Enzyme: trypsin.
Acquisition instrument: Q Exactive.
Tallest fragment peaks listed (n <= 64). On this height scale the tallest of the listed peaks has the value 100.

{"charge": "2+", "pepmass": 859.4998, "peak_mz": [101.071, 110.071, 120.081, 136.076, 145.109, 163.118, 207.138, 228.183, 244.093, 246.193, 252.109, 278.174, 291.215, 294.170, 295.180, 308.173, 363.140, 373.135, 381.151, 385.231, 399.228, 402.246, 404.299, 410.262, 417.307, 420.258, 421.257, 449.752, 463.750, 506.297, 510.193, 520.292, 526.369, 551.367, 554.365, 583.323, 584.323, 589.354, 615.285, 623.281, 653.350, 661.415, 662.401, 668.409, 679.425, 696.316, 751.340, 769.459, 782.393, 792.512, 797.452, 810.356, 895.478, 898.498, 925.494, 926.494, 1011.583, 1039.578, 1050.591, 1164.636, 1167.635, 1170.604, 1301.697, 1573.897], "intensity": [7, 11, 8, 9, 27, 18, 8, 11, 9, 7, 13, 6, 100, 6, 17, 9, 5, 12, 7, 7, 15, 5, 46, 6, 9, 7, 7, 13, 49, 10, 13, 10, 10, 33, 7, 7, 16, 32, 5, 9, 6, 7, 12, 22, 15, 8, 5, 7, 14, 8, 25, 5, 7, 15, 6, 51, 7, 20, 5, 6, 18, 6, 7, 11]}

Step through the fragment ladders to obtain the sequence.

With a charge of 2+, the precursor at m/z 859.4998 amounts to 1716.985 Da as a neutral molecule.

y series, C-terminal residue first, counted from water plus a proton (19.018):
y1 291.215: +272.197 = K(+144.10)
y2 404.299: +113.084 = L/I
y3 551.367: +147.068 = F
y4 679.425: +128.058 = Q
y5 792.512: +113.087 = L/I
y7 1050.591: +258.079 = a mass that would fit E + E
y8 1164.636: +114.045 = N
y9 1301.697: +137.061 = H
Last y ion to MH+: 416.30 = K(+144.10) with the terminal +144.10

b ions: N-terminus first, starting mass one proton (1.007):
b1 417.307: +416.300 = K(+144.10) with the terminal +144.10
b2 554.365: +137.058 = H
b3 668.409: +114.044 = N
b4 797.452: +129.043 = E
b5 926.494: +129.042 = E
b6 1039.578: +113.084 = L/I
b7 1167.635: +128.057 = Q
From the last b ion up to MH+ less water: 532.35 = an unread stretch

The matching peptide is (+144.10)-K(+144.10)HNEEIQFLK(+144.10); 1716.989 Da is its calculated mass. Note that the steps do not separate L from I.

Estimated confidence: 0.99
Annotated peaks: 101.071 -> Q immonium, 110.071 -> H immonium, 120.081 -> F immonium, 145.109 -> whole tag, 244.093 -> internal-NE, 252.109 -> internal-HN, 291.215 -> y1, 363.140 -> internal-HNE-H2O, 373.135 -> internal-NEE, 381.151 -> internal-HNE, 404.299 -> y2, 417.307 -> b1, 463.750 -> b5 2+, 510.193 -> internal-HNEE, 520.292 -> b6 2+, 526.369 -> a2, 551.367 -> y3, 554.365 -> b2, 584.323 -> b7 2+, 661.415 -> y4-H2O, 662.401 -> y4-NH3, 668.409 -> b3, 679.425 -> y4, 769.459 -> a4, 792.512 -> y5, 797.452 -> b4, 898.498 -> a5, 926.494 -> b5, 1011.583 -> a6, 1039.578 -> b6, 1050.591 -> y7, 1164.636 -> y8, 1167.635 -> b7, 1301.697 -> y9